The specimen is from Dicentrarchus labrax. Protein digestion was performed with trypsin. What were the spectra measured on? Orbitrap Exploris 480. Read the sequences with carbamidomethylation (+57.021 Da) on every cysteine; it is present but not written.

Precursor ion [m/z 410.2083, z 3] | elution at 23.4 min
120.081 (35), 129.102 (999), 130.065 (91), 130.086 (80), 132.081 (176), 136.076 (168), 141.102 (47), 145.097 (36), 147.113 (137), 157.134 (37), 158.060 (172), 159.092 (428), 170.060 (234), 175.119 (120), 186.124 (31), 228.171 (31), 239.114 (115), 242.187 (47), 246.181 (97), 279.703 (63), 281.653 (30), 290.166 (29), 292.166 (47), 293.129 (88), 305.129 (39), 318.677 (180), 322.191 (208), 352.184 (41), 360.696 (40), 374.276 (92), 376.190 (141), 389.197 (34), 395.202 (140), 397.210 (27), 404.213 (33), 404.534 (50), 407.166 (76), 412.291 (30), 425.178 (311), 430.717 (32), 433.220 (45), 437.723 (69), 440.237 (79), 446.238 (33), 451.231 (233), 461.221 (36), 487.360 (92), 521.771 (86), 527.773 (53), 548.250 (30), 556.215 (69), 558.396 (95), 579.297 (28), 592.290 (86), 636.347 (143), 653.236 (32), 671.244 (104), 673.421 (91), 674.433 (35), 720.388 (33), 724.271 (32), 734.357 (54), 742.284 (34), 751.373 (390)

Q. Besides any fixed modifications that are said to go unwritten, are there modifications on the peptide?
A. Yes. Modification entry: deamidation on N4.

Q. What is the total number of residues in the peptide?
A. The peptide has 9 residues.

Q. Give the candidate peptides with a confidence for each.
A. WYKN[Deamidated]GKEFR
Reliability: 99%
Next best: -

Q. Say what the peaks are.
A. {"120.081": "immonium F", "136.076": "immonium Y", "159.092": "immonium W", "175.119": "y_1+", "281.653": "y_4-NH3++", "290.166": "y_4++", "318.677": "y_5++", "322.191": "y_2+", "376.190": "y_6++", "404.534": "p-NH3+++", "433.220": "y_3-H2O+", "440.237": "y_7++", "451.231": "y_3+", "461.221": "b_3-NH3+", "521.771": "y_8++", "636.347": "y_5+", "751.373": "y_6+"}

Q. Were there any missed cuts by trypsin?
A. missed=2; after K3 and K6.

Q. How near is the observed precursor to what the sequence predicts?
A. The m/z should be 410.2085 in theory, so the error is -0.5 ppm.